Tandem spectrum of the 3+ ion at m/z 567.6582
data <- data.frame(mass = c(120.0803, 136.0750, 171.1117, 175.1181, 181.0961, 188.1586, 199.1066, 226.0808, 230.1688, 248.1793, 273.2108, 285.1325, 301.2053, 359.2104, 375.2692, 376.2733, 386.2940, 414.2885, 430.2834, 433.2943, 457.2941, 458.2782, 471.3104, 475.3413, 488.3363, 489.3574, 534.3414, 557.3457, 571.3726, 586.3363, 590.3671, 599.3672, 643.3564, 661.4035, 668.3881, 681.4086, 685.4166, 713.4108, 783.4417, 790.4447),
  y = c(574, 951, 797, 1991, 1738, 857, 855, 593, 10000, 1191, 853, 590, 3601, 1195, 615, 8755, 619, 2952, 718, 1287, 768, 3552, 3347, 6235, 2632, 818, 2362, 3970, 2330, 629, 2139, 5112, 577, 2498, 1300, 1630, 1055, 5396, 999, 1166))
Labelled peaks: 230.17 cleaved tag; 376.27 y1; 475.34 y2; 713.41 b5; 599.37 b4; 301.21 b1; 471.31 b3; 414.29 b2; 661.40 y4; 571.37 a4; 590.37 y3; 181.10 internal-PT-H2O; 790.44 y5; 685.42 a5; 199.11 internal-PT; 273.21 a1; 171.11 internal-LG; 386.29 a2
Candidates:
1) [TMT6plex]-ALGQNPTEADVK[TMT6plex] (confident, 99%)
Formula: C68[13C]8H127N17[15N]2O24 | Mass error: +1.0 ppm | Explained intensity: 67% | Observed mass: 1699.953 Da

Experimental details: The enzyme used for digestion was trypsin. Data were collected on Q Exactive HF. Charge deconvolution was applied to those fragments whose charge was readable.